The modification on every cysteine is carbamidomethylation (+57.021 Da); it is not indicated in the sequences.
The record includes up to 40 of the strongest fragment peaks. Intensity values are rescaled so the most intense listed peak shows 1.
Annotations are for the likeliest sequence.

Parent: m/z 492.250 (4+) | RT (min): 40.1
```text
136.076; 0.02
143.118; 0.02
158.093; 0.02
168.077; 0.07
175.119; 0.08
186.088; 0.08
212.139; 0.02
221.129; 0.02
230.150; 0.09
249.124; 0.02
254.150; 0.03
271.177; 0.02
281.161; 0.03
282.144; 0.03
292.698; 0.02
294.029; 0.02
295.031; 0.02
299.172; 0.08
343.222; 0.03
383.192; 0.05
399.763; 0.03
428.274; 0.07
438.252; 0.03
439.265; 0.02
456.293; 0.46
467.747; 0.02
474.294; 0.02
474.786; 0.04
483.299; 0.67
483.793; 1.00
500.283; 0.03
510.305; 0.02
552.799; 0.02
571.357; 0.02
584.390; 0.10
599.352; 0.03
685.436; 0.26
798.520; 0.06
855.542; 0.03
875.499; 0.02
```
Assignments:
m/z 221.129: a2
m/z 249.124: b2
m/z 467.747: y8++
m/z 552.799: y10++
Candidate: TFLQADDAGLADTKDKEK (60%)

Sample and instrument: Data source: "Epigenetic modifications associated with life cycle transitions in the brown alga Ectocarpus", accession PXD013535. The sample is from Ectocarpus siliculosus. Conditions of this sample: strain: Ec32; material: histones from isolated nuclei; extract: acid-extracted histones, SDS-PAGE gel band, protease digest. Cleavage enzyme: trypsin. Acquisition details: instrument Q Exactive HF-X, fragmentation HCD.